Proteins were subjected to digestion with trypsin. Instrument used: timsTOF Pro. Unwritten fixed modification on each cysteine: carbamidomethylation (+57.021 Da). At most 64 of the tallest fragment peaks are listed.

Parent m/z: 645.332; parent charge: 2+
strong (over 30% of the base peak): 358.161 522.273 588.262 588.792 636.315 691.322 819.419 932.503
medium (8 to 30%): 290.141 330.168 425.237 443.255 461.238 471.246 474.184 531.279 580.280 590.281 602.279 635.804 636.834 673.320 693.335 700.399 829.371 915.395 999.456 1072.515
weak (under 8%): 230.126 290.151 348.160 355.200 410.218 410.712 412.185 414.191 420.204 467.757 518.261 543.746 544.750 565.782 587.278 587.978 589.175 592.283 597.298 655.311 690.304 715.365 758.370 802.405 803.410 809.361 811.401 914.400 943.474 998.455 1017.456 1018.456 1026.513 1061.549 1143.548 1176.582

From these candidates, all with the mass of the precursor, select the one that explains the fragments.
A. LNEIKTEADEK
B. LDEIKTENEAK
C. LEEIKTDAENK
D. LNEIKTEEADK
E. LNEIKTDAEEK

Option: B; peptide: LDEIKTENEAK.

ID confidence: 99%
Matched peaks: 330.168 [a3] | 358.161 [b3] | 410.218 [y7^2] | 461.238 [y4] | 471.246 [b4] | 474.184 [int(TENE)] | 522.273 [y9-H2O^2] | 531.279 [y9^2] | 580.280 [y10-NH3^2] | 588.792 [y10^2] | 590.281 [y5] | 673.320 [y6-H2O] | 691.322 [y6] | 700.399 [b6] | 802.405 [y7-NH3] | 819.419 [y7] | 932.503 [y8] | 943.474 [b8] | 1061.549 [y9] | 1072.515 [b9] | 1143.548 [b10] | 1176.582 [y10]